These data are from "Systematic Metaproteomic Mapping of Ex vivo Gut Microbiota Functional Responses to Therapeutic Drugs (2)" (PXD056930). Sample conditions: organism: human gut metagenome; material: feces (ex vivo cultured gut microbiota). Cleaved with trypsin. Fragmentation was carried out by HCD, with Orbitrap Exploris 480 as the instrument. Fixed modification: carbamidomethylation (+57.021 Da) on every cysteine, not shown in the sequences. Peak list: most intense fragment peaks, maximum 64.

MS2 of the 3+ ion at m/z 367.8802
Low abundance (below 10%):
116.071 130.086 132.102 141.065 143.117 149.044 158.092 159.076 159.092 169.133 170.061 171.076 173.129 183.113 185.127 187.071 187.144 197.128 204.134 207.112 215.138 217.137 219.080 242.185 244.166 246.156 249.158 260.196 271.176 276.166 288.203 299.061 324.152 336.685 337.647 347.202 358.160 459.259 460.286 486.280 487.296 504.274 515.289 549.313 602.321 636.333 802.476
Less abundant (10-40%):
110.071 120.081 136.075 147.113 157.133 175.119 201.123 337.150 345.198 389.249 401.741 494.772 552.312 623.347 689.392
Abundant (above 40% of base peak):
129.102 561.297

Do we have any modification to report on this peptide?
No, none.

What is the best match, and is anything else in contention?
IADLKGDTLR, 99%

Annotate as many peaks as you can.
561.297 -> y5+, 689.392 -> y6+, 175.119 -> y1+, 157.133 -> a2+, 389.249 -> y3+, 345.198 -> y6++, 494.772 -> y9++, 401.741 -> y7++, 459.259 -> y8++, 185.127 -> b2+, 336.685 -> y6-NH3++, 802.476 -> y7+, 158.092 -> y1-NH3+, 504.274 -> y4+, 288.203 -> y2+

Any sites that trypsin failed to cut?
Total missed: 1 (after K5).